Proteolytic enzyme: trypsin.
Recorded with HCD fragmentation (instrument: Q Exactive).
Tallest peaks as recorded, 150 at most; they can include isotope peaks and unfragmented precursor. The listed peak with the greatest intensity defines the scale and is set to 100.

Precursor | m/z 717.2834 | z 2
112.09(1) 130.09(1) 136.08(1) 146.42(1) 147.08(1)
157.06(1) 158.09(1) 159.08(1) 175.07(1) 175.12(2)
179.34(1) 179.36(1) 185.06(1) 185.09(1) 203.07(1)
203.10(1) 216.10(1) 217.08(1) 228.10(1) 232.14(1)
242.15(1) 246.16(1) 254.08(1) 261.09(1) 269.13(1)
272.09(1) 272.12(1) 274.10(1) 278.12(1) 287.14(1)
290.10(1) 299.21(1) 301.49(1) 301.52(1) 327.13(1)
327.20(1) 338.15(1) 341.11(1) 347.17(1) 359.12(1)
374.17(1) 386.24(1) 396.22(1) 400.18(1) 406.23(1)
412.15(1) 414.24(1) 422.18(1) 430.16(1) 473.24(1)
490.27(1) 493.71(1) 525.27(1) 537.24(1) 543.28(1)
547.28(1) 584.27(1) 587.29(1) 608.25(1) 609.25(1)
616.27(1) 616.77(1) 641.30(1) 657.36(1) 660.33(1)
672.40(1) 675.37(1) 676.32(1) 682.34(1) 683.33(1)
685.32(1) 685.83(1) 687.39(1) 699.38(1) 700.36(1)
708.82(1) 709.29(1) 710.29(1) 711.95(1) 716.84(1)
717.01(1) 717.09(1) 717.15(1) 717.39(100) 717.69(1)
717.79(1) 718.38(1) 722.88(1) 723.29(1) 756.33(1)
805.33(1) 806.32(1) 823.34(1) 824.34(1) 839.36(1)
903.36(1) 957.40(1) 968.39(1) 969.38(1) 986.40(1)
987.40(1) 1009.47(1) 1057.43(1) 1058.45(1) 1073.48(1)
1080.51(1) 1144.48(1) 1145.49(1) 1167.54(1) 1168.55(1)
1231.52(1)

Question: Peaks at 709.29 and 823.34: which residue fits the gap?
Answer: The gap equals 114.05 and corresponds to asparagine (N), which has a residue mass of 114.04.

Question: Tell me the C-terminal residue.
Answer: The residue is arginine (R).

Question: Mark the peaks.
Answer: y(1) (175.12), y(8) (986.40), y(7) (823.34), y(5) (608.25), y(6) (709.29), y(9) (1057.43), y(8) M+1 (987.40), y(10) (1144.48), b(3)-H2O (272.09), y(3) (422.18), y(11) (1231.52), y(7) M+1 (824.34), b(5)-H2O (430.16), b(2) (203.07), b(4)-H2O (359.12), imm(Y) (136.08), a(2) (175.07), y(7)-NH3 (806.32), y(10) M+1 (1145.49), y(8)-NH3 (969.38), internal-ES (217.08), y(1)-NH3 (158.09), b(2)-H2O (185.06), y(8)-H2O (968.39), imm(R-NH3) (112.09), internal-NT (216.10), internal-SA (159.08), y(5) M+1 (609.25), b(3) (290.10), y(7)-H2O (805.33), internal-YN (278.12), y(6) M+1 (710.29), internal-GES (274.10), y(8)^2 (493.71)

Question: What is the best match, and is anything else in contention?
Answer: DSSSAYNTGESC(cam)R
Est. probability: 99%

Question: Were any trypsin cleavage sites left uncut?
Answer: There are none.

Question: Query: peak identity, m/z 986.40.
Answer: For m/z 986.40, the assignment is y(8): the last 8 residues (YNTGESCR), charge 1+.

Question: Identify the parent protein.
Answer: E3 ubiquitin-protein ligase PDZRN3-B (pdzrn3b, E7FDW2, Danio rerio), residues 759 to 771; the same sequence is also encoded elsewhere (other genes: 12).